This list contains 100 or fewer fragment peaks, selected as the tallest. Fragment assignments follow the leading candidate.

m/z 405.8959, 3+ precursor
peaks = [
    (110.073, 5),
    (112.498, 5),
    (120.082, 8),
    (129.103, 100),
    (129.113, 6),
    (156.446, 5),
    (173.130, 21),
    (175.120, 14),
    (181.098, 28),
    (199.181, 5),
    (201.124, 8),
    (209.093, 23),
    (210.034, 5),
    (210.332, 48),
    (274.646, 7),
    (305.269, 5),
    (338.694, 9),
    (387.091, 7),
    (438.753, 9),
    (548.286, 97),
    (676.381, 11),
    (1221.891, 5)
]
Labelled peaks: 548.286 [y4] | 209.093 [b2-18] | 173.130 [internal LS-28] | 175.120 [y1] | 676.381 [y5] | 438.753 [y7(2+)] | 338.694 [y5(2+)] | 201.124 [internal LS] | 120.082 [Imm-F] | 274.646 [y4(2+)] | 129.113 [Imm-R]
What it could be:
1) EPLSLKPFER, probability 90%
Modified residues: none | Chemical formula: C56H90N14O16 | Mass error: -0.0 ppm | Intensity explained: 50% | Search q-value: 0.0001 | Species: Bacillus subtilis

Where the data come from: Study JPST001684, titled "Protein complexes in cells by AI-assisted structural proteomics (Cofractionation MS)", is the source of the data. The sample was sourced from Bacillus subtilis subsp. subtilis str. 168. Conditions of this sample: strain: 168. The digesting enzyme was trypsin. The instrument was Q Exactive.